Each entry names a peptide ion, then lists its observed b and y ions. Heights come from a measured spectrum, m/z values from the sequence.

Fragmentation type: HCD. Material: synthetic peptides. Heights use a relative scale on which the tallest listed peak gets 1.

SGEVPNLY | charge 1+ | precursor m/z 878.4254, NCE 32
145.061,0.130 b_2
182.081,0.040 y_1
274.103,0.690 b_3
295.165,0.080 y_2
373.172,0.120 b_4
409.208,0.080 y_3
470.225,0.040 b_5
506.261,1.000 y_4
584.267,0.030 b_6
605.329,0.060 y_5
697.352,0.100 b_7

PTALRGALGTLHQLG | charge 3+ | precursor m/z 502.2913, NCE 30
189.123,0.215 y_2
199.108,0.308 b_2
317.182,0.169 y_3
334.198,0.108 b_7^2
334.690,0.046 y_6^2
454.241,0.231 y_4
469.775,0.215 b_10^2
526.317,0.123 b_11^2
567.325,0.046 y_5
594.846,0.585 b_12^2
596.352,0.123 b_6
618.365,0.108 y_12^2
653.883,0.600 y_13^2
658.875,0.292 b_13^2
667.389,0.292 b_7
704.407,1.000 y_14^2
725.394,0.123 y_7
938.542,0.123 b_10
1051.626,0.446 b_11

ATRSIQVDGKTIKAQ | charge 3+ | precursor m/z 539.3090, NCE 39
147.076,0.680 y_1
173.092,0.070 b_2
218.114,0.270 y_2
265.158,0.050 b_5^2
329.193,0.290 b_3
344.721,0.030 y_6^2
346.208,0.630 y_3
373.232,0.080 y_7^2
416.225,0.230 b_4
430.745,0.030 y_8^2
459.293,0.200 y_4
529.309,0.720 b_5
560.340,0.420 y_5
579.317,0.200 b_11^2
635.859,0.030 b_12^2
644.367,0.030 y_12^2
657.368,1.000 b_6
688.435,0.040 y_6
735.425,0.030 b_14^2
745.457,0.100 y_7
756.436,0.160 b_7
860.484,0.120 y_8
871.463,0.740 b_8
928.485,0.240 b_9
959.552,0.040 y_9
1056.580,0.070 b_10
1157.627,0.030 b_11

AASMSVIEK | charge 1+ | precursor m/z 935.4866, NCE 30
143.081,0.118 b_2
147.113,0.224 y_1
276.155,0.329 y_2
361.154,0.487 b_4
389.239,1.000 y_3
448.186,0.592 b_5
488.308,0.645 y_4
547.254,0.645 b_6
575.340,0.710 y_5
660.339,0.342 b_7
789.381,0.184 b_8
793.412,0.197 y_7

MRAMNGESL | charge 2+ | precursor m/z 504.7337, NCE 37
132.102,0.870 y_1
219.134,0.930 y_2
288.149,0.170 b_2
359.186,0.080 b_3
490.226,0.240 b_4
604.269,0.330 b_5
661.291,0.560 b_6
790.333,1.000 b_7
877.365,0.170 b_8

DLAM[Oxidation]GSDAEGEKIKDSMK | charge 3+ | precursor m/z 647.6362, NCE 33
147.113,0.157 y_1
229.118,0.657 b_2
278.153,0.057 y_2
300.155,0.500 b_3
365.185,0.186 y_3
480.212,0.086 y_4
518.279,0.071 y_9^2
582.800,0.029 y_10^2
608.307,0.114 y_5
618.319,0.100 y_11^2
675.832,0.100 y_12^2
719.348,0.143 y_13^2
721.391,0.071 y_6
747.859,1.000 y_14^2
821.377,0.428 y_15^2
856.895,0.486 y_16^2
1035.550,0.114 y_9
1164.593,0.057 y_10
1235.630,0.029 y_11
1350.657,0.014 y_12
1494.710,0.029 y_14

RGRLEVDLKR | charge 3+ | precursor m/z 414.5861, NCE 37
175.119,1.000 y_1
185.619,0.130 b_3^2
208.653,0.050 y_3^2
303.214,0.110 y_2
306.682,0.240 b_5^2
356.217,0.060 b_6^2
370.231,0.040 b_3
413.730,0.590 b_7^2
416.298,0.310 y_3
470.272,0.060 b_8^2
531.325,0.230 y_4
534.320,0.110 b_9^2
543.325,0.080 y_9^2
630.393,0.130 y_5
759.436,0.030 y_6
872.520,0.050 y_7

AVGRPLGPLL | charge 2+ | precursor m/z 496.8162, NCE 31
132.102,0.180 y_1
171.113,0.100 b_2
245.186,0.030 y_2
342.239,0.040 y_3
374.727,0.300 b_8^2
384.235,0.100 b_4
399.260,0.040 y_4
431.269,0.040 b_9^2
481.288,0.050 b_5
594.372,0.120 b_6
609.397,0.040 y_6
651.394,1.000 b_7
822.520,0.880 y_8
861.531,0.350 b_9
921.588,0.030 y_9

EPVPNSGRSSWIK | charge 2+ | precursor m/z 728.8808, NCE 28
147.113,0.250 y_1
227.103,0.094 b_2
260.197,0.156 y_2
326.171,0.094 b_3
566.299,1.000 y_10^2
615.833,0.188 y_11^2
655.828,0.062 b_12^2
664.359,0.312 y_12^2
833.463,0.031 y_7
920.495,0.062 y_8
1131.591,0.969 y_10
1197.565,0.094 b_11
1230.659,0.062 y_11
1310.649,0.094 b_12

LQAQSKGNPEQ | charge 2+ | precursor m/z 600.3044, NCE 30
147.076,0.320 y_1
242.150,1.000 b_2
313.187,0.160 b_3
373.172,0.180 y_3
527.270,0.150 b_10^2
759.363,0.140 y_7
827.437,0.430 b_8
887.422,0.140 y_8
958.459,0.690 y_9
1053.532,0.100 b_10

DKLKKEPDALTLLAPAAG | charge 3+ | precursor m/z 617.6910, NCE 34
147.076,0.390 y_2
218.114,0.080 y_3
244.129,0.120 b_2
315.166,0.710 y_4
357.213,0.110 b_3
386.203,0.060 y_5
485.308,0.050 b_4
513.285,0.060 b_9^2
569.827,0.150 b_10^2
613.403,0.030 b_5
620.351,0.330 b_11^2
676.893,0.990 b_12^2
713.419,0.030 y_8
733.435,0.760 b_13^2
742.446,0.060 b_6
768.953,1.000 b_14^2
817.480,0.040 b_15^2
852.998,0.060 b_16^2
954.525,0.020 b_8
1025.563,0.030 b_9
1138.647,0.090 b_10
1239.694,0.020 b_11
1352.778,0.020 b_12